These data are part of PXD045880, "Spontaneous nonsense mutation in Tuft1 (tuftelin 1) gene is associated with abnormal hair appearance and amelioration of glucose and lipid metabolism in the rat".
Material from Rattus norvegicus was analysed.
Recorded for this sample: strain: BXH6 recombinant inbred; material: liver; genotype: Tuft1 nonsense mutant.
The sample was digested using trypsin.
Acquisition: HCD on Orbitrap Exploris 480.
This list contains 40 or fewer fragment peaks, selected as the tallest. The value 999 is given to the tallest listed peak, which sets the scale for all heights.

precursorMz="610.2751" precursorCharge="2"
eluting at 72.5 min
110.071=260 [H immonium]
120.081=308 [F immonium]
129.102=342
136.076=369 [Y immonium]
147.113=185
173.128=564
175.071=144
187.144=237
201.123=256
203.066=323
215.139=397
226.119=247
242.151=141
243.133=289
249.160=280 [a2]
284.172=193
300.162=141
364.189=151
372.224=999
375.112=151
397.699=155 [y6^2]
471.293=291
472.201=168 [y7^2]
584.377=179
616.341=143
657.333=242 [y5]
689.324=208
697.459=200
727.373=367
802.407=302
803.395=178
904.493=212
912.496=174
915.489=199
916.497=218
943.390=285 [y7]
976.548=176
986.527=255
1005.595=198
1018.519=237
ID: YIC(+45.99)HFSFTR (fairly confident, 90%)
Mods: methylthio (MMTS) blocking on C3
Elemental formula: C56H78N14O13S2
Mass error: +3.5 ppm
Share of listed intensity explained: 20%
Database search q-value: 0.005
Neutral mass: 1218.536 Da
Order taken from the database: Y1-I2, F5-R9